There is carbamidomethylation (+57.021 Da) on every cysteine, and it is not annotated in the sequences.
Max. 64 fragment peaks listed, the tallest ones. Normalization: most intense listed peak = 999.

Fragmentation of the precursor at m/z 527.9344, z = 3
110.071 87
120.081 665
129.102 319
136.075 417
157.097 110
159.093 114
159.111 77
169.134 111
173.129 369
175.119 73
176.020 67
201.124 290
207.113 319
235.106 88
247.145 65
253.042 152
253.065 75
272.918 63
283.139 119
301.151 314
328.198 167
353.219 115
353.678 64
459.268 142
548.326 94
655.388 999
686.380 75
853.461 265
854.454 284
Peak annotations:
120.081	immonium F
136.075	immonium Y
159.093	immonium W
175.119	y1
207.113	a2
235.106	b2
328.198	y6²⁺
459.268	y4
655.388	y6
First choice: AYEVWFMPVVNAR, 0.75 or none of these, 0.25
Observed mass: 1580.781 Da

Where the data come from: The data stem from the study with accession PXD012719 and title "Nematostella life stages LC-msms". The sample was prepared from Nematostella vectensis. Digestion enzyme: trypsin. The mass spectrometer was Q Exactive. Fragments with a clear isotope pattern were recalculated as singly charged ions.